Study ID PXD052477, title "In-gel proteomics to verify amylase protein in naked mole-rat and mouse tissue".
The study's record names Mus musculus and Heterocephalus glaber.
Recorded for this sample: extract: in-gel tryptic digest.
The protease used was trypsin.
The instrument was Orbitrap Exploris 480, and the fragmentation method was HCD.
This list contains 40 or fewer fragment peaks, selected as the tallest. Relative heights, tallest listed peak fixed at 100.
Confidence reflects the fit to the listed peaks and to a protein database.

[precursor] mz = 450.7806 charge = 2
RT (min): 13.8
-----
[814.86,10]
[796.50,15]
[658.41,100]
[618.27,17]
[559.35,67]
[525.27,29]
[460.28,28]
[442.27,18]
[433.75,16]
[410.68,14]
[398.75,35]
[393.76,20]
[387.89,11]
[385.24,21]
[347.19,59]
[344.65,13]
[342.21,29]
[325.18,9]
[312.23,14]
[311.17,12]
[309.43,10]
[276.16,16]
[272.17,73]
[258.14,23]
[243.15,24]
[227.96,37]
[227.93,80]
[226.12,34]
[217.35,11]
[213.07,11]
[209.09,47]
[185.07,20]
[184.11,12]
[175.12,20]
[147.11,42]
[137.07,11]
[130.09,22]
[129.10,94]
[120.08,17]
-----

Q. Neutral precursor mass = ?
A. 899.547 Da [(m/z − 1.00728) × 2].

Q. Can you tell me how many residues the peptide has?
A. The peptide has 8 residues.

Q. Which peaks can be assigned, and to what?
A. 147.11 y1; 276.16 y2; 347.19 y3; 460.28 y4; 559.35 y5; 658.41 y6; 393.76 y7++; 243.15 b2; 342.21 b3; 129.10 y1-H2O; 130.09 y1-NH3; 258.14 y2-H2O; 385.24 y7-NH3++; 226.12 b2-NH3; 442.27 precursor-NH3++; 312.23 internal VVI

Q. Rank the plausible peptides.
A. NKVVIAEK
Confidence in the match: high

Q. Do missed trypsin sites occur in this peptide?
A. After K2; 1 in total.

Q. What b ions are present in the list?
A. b2 and b3.

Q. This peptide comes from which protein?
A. Nucleosome assembly protein 1-like 4 (Nap1l4, Q78ZA7, Mus musculus), residues 139 to 146.

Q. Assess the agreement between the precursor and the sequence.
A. That is an error of +2.9 ppm, since the calculated m/z is 450.7793.